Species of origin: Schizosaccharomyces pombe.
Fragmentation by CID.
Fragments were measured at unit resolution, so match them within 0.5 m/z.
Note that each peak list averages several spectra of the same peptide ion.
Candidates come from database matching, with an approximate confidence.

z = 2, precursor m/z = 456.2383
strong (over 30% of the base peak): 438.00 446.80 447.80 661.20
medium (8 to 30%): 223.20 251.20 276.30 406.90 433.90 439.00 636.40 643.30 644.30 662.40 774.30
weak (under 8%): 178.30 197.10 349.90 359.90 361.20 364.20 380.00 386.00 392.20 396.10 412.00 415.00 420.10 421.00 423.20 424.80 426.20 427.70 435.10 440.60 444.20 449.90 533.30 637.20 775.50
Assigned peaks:
276.30 y2
533.30 y4
661.20 y5
774.30 y6
251.20 b2
636.40 b5
643.30 y5-H2O
361.20 b3-H2O
223.20 a2
446.80 parent-H2O^2
Plausible peptides:
1. HIQQETR, 0.95
PTMs: none
Molecular formula: C37H62N14O13
Calculated mass: 910.4621 Da
Protein's organism: Schizosaccharomyces pombe